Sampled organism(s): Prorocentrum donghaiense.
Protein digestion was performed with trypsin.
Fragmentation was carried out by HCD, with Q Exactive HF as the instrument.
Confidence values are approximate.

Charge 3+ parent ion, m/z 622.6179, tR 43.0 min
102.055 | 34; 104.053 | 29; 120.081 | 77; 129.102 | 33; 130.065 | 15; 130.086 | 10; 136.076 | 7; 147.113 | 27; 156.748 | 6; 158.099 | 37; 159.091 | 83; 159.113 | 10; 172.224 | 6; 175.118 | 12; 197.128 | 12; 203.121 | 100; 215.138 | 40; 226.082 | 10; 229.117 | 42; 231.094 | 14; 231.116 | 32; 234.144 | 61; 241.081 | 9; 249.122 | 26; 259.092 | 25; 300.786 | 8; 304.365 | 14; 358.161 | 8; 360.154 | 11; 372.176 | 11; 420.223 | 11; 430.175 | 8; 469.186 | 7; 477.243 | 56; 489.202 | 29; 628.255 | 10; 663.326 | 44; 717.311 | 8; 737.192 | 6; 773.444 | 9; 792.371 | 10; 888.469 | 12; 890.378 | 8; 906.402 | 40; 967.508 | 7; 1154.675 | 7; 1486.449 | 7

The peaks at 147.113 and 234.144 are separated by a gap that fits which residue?
Measured gap 87.031 versus residue mass 87.032: a match to serine (S).

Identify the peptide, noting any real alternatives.
MVEELDGSVNEWGWSK
Assignment confidence: 0.99
Competing matches: none in contention

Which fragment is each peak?
102.06 (imm. E) | 104.05 (imm. M) | 129.10 (y1-H2O) | 130.09 (y1-NH3) | 147.11 (y1) | 159.09 (imm. W) | 203.12 (a2) | 229.12 (internal VE) | 231.12 (b2) | 234.14 (y2) | 241.08 (internal EE-H2O) | 259.09 (internal EE) | 358.16 (internal VEE) | 360.15 (b3) | 372.18 (internal EEL) | 420.22 (y3) | 477.24 (y4) | 489.20 (b4) | 663.33 (y5) | 717.31 (b6) | 792.37 (y6) | 906.40 (y7)

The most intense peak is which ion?
The peak at m/z 203.121 is assigned to a2, which represents the first 2 residues (MV), charge 1+, minus CO.